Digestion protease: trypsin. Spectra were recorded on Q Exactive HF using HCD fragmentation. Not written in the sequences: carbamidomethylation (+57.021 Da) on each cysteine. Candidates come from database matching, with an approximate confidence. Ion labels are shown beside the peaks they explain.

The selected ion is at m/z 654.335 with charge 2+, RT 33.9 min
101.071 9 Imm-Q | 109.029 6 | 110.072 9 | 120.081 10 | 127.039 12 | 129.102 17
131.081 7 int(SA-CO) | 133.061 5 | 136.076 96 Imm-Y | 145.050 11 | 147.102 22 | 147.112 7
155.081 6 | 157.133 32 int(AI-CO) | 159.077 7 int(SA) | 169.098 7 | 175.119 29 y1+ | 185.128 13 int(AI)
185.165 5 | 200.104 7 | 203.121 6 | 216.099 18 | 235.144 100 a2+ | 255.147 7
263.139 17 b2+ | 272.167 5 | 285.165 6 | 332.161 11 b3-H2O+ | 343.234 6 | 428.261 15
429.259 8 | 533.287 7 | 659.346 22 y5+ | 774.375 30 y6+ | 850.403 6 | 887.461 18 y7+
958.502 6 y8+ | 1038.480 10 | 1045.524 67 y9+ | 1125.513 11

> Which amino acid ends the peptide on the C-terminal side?
Residue: arginine (R).

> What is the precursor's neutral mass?
1306.655 Da = 2 × (m/z − 1.00728).

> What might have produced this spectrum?
* YVSAIDQQVER	99%

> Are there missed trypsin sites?
It has none.

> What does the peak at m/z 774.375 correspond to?
Ion: y6+. m/z: 774.375. Corresponds to the last 6 residues (DQQVER), charge 1+.